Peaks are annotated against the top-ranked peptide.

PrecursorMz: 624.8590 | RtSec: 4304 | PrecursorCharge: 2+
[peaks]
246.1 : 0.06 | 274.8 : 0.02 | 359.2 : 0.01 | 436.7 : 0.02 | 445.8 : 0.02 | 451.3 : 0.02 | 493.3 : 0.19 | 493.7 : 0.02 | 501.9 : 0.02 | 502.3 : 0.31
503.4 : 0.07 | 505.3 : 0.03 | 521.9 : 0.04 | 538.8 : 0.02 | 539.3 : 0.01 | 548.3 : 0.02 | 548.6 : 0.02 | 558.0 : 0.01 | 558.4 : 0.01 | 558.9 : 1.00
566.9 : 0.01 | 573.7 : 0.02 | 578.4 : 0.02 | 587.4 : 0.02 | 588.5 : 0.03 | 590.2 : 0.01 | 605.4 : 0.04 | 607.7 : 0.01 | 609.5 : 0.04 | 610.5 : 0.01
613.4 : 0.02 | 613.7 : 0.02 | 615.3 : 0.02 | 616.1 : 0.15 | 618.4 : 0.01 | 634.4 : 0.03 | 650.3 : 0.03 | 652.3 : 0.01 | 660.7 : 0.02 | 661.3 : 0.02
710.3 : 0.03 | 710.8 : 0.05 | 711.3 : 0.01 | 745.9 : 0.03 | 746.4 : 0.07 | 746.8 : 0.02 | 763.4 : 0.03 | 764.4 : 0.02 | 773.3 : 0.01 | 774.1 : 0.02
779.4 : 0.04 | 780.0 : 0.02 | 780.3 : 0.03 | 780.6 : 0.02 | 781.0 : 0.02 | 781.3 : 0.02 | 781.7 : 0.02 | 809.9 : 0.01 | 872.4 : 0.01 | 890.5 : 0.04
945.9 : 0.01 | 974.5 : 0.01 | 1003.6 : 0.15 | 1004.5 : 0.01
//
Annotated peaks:
m/z 246.1: y2
m/z 505.3: b2
m/z 746.4: b4
m/z 890.5: b6
m/z 1003.6: b7
m/z 616.1: precursor-H2O^2+
m/z 1004.5: b7 M+1
Likeliest peptide: (tmtpro)-AELQGSLLN [high]
Formula: C48[13C]7H94N12[15N]2O18; Theoretical neutral mass: 1247.7046 Da; Mass error: -0.9 ppm; Matched intensity: 16%; Bond coverage: 4 of 8; Measured neutral mass: 1247.703 Da; Order taken from the database: A1-E2, L3-Q4, G5-S6, L8-N9

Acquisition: Species: Streptomyces formicae. Conditions of this sample: material: whole-cell biomass; medium: SFM agar; time: 5 days growth. Protease for the digest: trypsin. Spectra were recorded on Orbitrap Eclipse using CID fragmentation. MS2 resolution: low (0.5 m/z tolerance).